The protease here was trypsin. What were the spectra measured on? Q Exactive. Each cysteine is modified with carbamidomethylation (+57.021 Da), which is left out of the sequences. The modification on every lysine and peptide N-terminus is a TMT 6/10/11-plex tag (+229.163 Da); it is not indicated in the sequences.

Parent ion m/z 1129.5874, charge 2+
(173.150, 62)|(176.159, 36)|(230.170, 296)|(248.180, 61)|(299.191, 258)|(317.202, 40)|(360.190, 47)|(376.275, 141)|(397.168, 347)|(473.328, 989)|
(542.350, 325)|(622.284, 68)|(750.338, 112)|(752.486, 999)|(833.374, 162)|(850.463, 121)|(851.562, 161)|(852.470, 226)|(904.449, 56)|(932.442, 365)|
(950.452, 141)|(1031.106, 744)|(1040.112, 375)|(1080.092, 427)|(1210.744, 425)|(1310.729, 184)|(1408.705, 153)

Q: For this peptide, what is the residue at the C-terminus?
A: Lysine (K).

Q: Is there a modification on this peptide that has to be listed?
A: Yes, phosphorylation on S1 and phosphorylation on S13.

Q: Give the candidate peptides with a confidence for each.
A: S[Phospho]PQQTVPYVVPLS[Phospho]PK
How sure: 0.99

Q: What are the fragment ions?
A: tag ion 230.17, internal VPY 360.19, y1 376.28, b1 397.17, y2 473.33, y3-H3PO4 542.35, b3 622.28, b4 750.34, y5-H3PO4 752.49, b5-H2O 833.37, y5 850.46, y6-H3PO4 851.56, b6-H3PO4 852.47, b6-H2O 932.44, b6 950.45, y9-H3PO4 1210.74, b10-H3PO4 1310.73, b10 1408.71